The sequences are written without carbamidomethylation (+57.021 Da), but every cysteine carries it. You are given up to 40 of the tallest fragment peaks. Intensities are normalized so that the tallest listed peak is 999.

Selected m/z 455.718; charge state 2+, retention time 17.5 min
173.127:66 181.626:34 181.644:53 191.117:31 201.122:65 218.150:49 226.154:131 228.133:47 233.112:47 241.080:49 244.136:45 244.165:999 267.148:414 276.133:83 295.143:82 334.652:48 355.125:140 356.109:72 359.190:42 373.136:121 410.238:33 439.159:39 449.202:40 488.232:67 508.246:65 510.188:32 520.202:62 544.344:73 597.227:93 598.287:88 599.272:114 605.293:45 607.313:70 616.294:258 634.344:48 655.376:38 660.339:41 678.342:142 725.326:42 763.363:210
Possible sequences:
  FFQEDPK (prob. 0.99)
PTMs: none
Molecular formula: C43H59N9O13
Explained intensity: 67%
Bond coverage: 5 of 6
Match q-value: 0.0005
Measured neutral mass: 909.421 Da
Marked peaks:
173.127 66 ?
181.626 34 ?
181.644 53 ?
191.117 31 ?
201.122 65 ?
218.150 49 ?
226.154 131 y_2-H2O
228.133 47 ?
233.112 47 ?
241.080 49 ?
244.136 45 ?
244.165 999 y_2
267.148 414 a_2
276.133 83 internal FQ
295.143 82 b_2
334.652 48 ?
355.125 140 internal QED-H2O
356.109 72 ?
359.190 42 y_3
373.136 121 internal QED
410.238 33 ?
439.159 39 ?
449.202 40 ?
488.232 67 y_4
508.246 65 ?
510.188 32 ?
520.202 62 internal FQED
544.344 73 ?
597.227 93 ?
598.287 88 y_5-H2O
599.272 114 y_5-NH3
605.293 45 ?
607.313 70 ?
616.294 258 y_5
634.344 48 ?
655.376 38 ?
660.339 41 ?
678.342 142 ?
725.326 42 ?
763.363 210 y_6

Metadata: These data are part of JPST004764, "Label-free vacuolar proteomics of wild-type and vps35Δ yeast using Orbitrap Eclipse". Source organism: Saccharomyces cerevisiae. The sample: strain: BY4741; material: isolated vacuoles; genotype: wild type; time: stationary phase. Digestion: trypsin. Instrument = Orbitrap Eclipse; fragmentation = HCD.